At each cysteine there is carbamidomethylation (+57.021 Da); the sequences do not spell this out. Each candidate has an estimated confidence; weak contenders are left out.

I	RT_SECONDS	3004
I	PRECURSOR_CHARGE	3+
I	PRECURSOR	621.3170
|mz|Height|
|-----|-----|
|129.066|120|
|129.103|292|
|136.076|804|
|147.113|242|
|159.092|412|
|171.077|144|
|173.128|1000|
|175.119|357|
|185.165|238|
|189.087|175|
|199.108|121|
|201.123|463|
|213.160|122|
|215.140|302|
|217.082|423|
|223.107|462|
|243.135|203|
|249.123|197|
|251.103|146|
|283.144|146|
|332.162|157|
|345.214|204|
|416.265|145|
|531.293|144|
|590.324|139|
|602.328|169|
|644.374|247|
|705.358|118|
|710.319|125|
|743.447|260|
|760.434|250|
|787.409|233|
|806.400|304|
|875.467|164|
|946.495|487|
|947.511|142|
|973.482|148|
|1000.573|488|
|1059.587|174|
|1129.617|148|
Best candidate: TDVVDSWIADKETQVR, 0.90
Modifications: none | Monoisotopic mass: 1860.9218 Da | Error: +4.0 ppm | Explained intensity: 23% | Cleavages seen: 6 of 15 | Stretches of unproven order: T1-D2, V3-W7, K11-V15
Fragment ions: 946.495: y8 | 217.082: b2 | 159.092: imm W | 175.119: y1 | 760.434: y6 | 189.087: a2 | 1059.587: y9 | 875.467: y7

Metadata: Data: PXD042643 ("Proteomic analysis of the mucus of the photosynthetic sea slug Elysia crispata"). Sampled organism(s): Elysia crispata. Sample conditions: material: mucus; time: adult. Protein digestion was performed with trypsin. MS instrument: Q Exactive | fragmentation: HCD.